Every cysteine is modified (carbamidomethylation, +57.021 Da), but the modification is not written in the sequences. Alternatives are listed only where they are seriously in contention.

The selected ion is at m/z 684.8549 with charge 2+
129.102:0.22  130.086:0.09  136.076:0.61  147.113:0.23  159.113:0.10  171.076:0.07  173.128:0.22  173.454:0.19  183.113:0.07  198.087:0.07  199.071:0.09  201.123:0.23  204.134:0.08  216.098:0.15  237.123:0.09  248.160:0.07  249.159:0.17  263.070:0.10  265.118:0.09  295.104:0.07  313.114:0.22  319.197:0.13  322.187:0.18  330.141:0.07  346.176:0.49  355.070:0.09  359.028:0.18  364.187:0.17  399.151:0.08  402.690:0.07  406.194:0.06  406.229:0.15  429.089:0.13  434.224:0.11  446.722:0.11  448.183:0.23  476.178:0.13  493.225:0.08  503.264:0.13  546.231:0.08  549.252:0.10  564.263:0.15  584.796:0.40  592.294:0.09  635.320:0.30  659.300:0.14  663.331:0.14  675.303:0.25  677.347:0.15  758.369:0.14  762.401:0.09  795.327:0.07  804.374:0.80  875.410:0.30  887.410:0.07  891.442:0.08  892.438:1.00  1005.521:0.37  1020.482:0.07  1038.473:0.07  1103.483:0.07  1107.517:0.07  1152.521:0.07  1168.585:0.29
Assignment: VTYISQKDDATK
Confidence: very high
Theoretical neutral mass: 1367.6933 Da | Precursor mass error: +1.5 ppm | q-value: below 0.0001 | Protein: PilZ domain-containing protein (SMUL_1666, A0AA86DY83) | Position in protein: 583-594 | Organism: Sulfurospirillum multivorans | Residues the ladder does not order: S5-Q6
Assigned peaks: {"129.102": "y1-H2O", "130.086": "y1-NH3", "136.076": "Imm-Y", "147.113": "y1", "173.128": "a2", "183.113": "b2-H2O", "198.087": "int(SQ-H2O)", "201.123": "b2", "216.098": "int(SQ)", "237.123": "int(TY-CO)", "248.160": "y2", "265.118": "int(TY)", "319.197": "y3", "346.176": "b3-H2O", "364.187": "b3", "434.224": "y4", "446.722": "y8^2", "503.264": "y9^2", "549.252": "y5", "584.796": "y10^2", "635.320": "y11^2", "677.347": "y6", "875.410": "y8-NH3", "892.438": "y8", "1005.521": "y9", "1168.585": "y10"}
Looks chimeric with: M[Oxidation]DSEEVVASSDGK [z=2] - y2 204.134, b2 263.070, y4 406.194, y5 493.225, y6 564.263, y7 663.331, y8 762.401, y9 891.442, y10 1020.482, y11 1107.517

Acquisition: Organisms in this study: Sulfurospirillum multivorans and Sulfurospirillum cavolei NBRC 109482. Experimental condition: material: cells; extract: crude extract, short SDS gel cleanup. The peptides come from proteins digested with trypsin. Fragmentation: HCD; instrument: Orbitrap Fusion.